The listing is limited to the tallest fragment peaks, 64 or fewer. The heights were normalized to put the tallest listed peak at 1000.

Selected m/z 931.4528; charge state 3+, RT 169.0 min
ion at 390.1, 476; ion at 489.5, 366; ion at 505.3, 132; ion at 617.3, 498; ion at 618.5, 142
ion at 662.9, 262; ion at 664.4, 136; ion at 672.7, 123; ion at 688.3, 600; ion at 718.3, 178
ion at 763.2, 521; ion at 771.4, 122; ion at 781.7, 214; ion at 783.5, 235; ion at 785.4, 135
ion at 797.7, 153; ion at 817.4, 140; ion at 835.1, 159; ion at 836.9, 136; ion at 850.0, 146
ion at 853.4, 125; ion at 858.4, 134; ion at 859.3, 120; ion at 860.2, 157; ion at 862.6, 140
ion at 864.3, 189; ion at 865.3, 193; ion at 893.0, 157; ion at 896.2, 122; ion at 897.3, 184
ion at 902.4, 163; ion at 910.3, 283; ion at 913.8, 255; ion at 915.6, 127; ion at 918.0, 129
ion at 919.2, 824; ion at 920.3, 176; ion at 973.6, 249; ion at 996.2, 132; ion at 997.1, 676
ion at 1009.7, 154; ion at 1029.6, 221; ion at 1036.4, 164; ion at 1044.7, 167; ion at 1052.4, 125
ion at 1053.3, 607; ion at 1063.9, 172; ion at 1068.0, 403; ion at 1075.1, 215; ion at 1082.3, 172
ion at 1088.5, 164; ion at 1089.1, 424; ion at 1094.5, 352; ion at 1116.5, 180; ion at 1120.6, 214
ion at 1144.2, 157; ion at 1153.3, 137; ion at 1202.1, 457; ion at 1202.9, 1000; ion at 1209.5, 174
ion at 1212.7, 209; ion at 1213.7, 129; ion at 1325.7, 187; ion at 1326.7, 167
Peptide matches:
- [TMT6plex]-GAAEESQYFLSEMFDGLAQVQSR (confidence 99%)
Chemical formula: C119[13C]4H187N30[15N]O41S; Monoisotopic mass: 2791.3326 Da; Precursor mass error: +1.4 ppm; Source protein: C2H2-type domain-containing protein (PAPYR_7995, A0ABQ8UFP3); Position in protein: 33-55; Protein's organism: Paratrimastix pyriformis
Annotation:
390.1	y3
489.5	y4
617.3	y5
618.5	y5 isotope
688.3	y6
771.4	b12++
783.5	y7-H2O
836.9	b13++
858.4	y8
902.4	b7
973.6	y9
1053.3	b17++
1088.5	b18++
1120.6	y10
1202.1	b20++
1212.7	b9
1213.7	b9 isotope
1325.7	b10
1326.7	b10 isotope

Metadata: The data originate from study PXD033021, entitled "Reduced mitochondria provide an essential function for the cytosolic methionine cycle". Taxon: Paratrimastix pyriformis. Recorded for this sample: material: cells; tmt channels: differential centrifugation subcellular fractions (LOPIT). The peptides come from proteins digested with trypsin. Measured on Orbitrap Fusion (CID). Low-resolution MS/MS; allow 0.5 m/z on fragment masses.